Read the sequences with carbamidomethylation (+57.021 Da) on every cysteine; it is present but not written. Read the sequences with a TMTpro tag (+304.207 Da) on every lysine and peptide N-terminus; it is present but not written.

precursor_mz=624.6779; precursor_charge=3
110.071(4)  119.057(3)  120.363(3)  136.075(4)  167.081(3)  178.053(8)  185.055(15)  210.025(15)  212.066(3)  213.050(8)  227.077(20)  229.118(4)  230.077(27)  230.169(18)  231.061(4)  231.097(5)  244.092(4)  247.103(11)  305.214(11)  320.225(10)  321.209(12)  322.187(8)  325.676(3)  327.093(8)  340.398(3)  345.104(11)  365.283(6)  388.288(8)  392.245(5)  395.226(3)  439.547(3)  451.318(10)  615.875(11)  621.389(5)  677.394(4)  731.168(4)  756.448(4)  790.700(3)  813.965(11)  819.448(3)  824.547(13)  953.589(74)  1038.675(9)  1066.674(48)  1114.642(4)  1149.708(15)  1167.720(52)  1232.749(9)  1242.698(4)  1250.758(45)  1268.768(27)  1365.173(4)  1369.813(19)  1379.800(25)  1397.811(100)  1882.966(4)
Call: SKELTTEIDNN
Match confidence: 0.99
Precursor error: -0.8 ppm
Protein: Keratin, type I cytoskeletal 10 (KRT10, P13645)
Position in protein: 344-354
Taxon: Homo sapiens
Precursor neutral mass: 1871.012 Da
Termini: one end was not made by the enzyme
Order not shown by the fragments: I8-D9
Peak annotations: 247.10 y2, 392.25 b1, 824.55 b2, 953.59 b3, 1066.67 b4, 1167.72 b5, 1268.77 b6, 1397.81 b7, 230.08 y2-NH3, 345.10 y3-NH3, 1149.71 b5-H2O, 1250.76 b6-H2O, 1379.80 b7-H2O, 1038.68 a4, 1369.81 a7, 229.12 int. ID, 231.10 int. TE, 305.21 tag ion

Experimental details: Taxonomy: Rattus norvegicus. The sample: material: primary neurons. The protease here was trypsin. Measurements were performed with Orbitrap Exploris 480 as the instrument. Peaks come from MaxQuant's processed lists, in which most multiply charged fragments are given as 1+.